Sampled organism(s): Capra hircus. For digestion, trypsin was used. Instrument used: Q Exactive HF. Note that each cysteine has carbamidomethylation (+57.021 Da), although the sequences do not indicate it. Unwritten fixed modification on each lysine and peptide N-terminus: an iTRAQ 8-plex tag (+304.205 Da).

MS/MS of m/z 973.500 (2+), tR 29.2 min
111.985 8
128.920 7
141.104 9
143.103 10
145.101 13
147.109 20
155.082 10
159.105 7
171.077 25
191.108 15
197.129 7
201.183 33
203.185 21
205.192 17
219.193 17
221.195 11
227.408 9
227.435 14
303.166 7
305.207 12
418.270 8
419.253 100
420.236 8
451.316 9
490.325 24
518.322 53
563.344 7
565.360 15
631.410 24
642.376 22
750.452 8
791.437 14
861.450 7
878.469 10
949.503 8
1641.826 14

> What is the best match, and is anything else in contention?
{"NVLCSACSGQGGK": "99%"}

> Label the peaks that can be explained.
b1 419.253
b2 518.322
a2 490.325
b3 631.410
y3 565.360
b4 791.437
b5 878.469
y1 451.316
b6 949.503
b5-NH3 861.450

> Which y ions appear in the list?
y1 and y3.

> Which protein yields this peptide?
DnaJ homolog subfamily A member 2 (DNAJA2, A0A452FTT1), residues 140 to 152 (not unique: other genes encoding it, 1).

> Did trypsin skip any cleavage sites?
None present.

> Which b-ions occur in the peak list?
b1, b2, b3, b4, b5 and b6.